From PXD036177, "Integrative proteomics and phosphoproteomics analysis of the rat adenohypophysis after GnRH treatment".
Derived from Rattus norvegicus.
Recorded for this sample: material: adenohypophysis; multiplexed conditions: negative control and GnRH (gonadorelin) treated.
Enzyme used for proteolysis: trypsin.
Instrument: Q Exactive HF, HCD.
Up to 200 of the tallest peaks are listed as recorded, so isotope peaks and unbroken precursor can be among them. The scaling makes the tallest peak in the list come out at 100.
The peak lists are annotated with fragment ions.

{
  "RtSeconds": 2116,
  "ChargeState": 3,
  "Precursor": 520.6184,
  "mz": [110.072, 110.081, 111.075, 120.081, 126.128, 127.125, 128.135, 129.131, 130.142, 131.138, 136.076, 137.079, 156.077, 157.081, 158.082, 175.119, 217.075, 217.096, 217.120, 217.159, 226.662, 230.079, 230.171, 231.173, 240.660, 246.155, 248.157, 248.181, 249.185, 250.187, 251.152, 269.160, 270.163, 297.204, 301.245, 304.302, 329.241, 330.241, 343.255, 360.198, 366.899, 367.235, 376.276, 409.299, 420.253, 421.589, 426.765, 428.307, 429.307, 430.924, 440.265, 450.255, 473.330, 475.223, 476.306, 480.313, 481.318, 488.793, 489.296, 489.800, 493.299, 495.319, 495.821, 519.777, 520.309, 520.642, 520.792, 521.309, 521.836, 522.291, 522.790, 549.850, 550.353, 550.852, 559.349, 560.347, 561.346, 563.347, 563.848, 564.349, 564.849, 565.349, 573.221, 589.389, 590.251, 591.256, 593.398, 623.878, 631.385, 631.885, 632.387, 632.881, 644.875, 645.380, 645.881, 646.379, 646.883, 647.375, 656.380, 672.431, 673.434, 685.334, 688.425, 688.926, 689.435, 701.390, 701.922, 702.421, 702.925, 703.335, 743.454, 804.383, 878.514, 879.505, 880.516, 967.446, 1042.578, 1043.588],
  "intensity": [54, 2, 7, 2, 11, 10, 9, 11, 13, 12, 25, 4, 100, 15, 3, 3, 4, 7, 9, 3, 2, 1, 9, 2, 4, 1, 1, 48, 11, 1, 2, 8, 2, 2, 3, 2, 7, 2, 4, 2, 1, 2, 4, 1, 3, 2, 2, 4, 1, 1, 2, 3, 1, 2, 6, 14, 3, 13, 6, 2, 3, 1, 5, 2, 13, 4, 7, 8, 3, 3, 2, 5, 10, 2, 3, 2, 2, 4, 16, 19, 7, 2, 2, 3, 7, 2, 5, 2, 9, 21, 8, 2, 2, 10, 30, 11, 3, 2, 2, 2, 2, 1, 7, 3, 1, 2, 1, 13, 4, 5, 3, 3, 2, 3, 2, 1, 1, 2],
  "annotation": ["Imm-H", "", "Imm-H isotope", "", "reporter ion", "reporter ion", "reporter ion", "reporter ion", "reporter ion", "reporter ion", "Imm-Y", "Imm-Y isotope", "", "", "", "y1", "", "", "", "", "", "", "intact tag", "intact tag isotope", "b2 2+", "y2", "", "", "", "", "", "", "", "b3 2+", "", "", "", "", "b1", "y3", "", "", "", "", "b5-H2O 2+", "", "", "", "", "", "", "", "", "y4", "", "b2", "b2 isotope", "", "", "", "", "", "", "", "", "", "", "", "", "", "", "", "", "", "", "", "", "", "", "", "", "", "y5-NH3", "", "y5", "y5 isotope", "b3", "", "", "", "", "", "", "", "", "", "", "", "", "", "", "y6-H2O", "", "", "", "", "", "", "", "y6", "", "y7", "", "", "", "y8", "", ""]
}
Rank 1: [TMT6plex]-IHLYTLN[Deamidated]DNAR (secure, 98%)
Modifications: a TMT 6/10/11-plex tag on the N-terminus and deamidation on N7
Formula: C66[13C]4H111N18[15N]O21
Monoisotopic mass: 1558.8306 Da
Precursor mass error: +1.7 ppm
Matched intensity: 29%
Bond coverage: 10 of 10
Taxon: Rattus norvegicus